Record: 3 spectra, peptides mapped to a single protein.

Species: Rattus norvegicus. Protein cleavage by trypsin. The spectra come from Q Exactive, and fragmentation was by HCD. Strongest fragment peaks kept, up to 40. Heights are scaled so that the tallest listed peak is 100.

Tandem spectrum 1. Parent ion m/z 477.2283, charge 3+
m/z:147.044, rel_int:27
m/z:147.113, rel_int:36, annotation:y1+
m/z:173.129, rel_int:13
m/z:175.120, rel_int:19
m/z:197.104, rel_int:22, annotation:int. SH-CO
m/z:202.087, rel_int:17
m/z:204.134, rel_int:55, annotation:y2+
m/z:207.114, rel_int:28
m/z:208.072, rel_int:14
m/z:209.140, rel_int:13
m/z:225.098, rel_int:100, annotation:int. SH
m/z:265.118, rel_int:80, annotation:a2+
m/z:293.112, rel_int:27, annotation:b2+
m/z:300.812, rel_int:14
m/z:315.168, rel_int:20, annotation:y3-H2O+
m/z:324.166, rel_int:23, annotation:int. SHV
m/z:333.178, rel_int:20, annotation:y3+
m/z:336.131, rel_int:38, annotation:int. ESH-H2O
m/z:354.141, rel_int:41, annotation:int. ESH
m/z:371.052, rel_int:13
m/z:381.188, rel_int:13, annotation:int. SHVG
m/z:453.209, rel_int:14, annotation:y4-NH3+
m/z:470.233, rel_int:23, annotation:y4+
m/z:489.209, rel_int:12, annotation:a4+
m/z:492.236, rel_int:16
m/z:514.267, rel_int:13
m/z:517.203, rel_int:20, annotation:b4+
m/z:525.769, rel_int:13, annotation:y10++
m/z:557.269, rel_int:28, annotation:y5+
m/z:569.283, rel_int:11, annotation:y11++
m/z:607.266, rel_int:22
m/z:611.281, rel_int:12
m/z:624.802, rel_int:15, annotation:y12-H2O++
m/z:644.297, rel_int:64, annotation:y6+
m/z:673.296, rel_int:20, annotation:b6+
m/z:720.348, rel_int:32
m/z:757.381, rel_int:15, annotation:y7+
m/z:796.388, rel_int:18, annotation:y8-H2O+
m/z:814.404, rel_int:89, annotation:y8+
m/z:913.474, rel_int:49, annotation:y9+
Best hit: YESHVGISSHEGK
Probability correct: 99%

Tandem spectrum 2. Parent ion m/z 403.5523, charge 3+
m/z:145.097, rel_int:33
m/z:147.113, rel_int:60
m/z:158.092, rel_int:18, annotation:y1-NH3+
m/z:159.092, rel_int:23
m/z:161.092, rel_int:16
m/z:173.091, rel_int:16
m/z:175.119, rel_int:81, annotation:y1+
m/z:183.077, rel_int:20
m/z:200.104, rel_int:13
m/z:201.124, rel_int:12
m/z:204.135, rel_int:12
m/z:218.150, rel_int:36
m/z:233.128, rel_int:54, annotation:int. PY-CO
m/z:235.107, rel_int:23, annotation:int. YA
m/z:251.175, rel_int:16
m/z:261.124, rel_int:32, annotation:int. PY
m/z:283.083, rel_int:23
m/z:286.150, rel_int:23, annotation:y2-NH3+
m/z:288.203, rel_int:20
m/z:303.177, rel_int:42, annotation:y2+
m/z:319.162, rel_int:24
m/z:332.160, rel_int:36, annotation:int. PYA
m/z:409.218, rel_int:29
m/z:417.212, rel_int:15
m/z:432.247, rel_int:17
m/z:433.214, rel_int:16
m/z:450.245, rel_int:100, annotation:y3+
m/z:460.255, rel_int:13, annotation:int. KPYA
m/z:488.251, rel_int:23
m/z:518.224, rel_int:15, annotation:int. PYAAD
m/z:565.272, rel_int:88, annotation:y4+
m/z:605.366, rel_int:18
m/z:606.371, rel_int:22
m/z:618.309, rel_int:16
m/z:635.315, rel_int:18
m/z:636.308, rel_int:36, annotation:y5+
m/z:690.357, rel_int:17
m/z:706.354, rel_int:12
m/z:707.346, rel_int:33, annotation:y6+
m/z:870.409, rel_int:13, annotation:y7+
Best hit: LKPYAADFQR
Probability correct: 99%

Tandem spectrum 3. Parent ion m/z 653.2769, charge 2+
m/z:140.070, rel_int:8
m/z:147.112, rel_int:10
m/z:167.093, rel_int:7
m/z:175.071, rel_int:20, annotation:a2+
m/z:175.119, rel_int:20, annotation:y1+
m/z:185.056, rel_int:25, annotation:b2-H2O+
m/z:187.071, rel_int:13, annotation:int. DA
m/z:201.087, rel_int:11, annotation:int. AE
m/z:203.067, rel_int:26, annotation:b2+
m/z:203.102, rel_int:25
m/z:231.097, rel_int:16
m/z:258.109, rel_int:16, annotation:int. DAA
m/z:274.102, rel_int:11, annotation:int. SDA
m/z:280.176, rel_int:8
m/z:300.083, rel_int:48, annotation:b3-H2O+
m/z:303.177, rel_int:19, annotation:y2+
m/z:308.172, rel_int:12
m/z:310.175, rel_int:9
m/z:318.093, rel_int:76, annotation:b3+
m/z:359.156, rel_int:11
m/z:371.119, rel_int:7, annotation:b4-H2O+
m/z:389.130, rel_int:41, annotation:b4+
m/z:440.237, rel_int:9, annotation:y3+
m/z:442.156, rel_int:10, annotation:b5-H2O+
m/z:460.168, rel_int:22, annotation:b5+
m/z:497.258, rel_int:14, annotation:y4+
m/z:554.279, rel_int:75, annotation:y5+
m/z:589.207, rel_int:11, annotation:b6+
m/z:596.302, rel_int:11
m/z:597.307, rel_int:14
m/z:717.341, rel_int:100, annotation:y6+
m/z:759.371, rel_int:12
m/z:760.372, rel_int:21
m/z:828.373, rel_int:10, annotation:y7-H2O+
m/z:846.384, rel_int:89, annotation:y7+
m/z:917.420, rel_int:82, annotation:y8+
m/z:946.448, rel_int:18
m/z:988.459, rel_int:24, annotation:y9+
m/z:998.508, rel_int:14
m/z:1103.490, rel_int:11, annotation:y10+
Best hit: DSDAAEYGGHQR
Probability correct: 99%

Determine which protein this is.
1,4-alpha-glucan branching enzyme (Gbe1, A0A0G2JTB2).

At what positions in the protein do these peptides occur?
LKPYAADFQR (38-47), YESHVGISSHEGK (200-212), DSDAAEYGGHQR (676-687).

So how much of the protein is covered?
Residues covered: 35; residues in the protein: 727; coverage: 5%.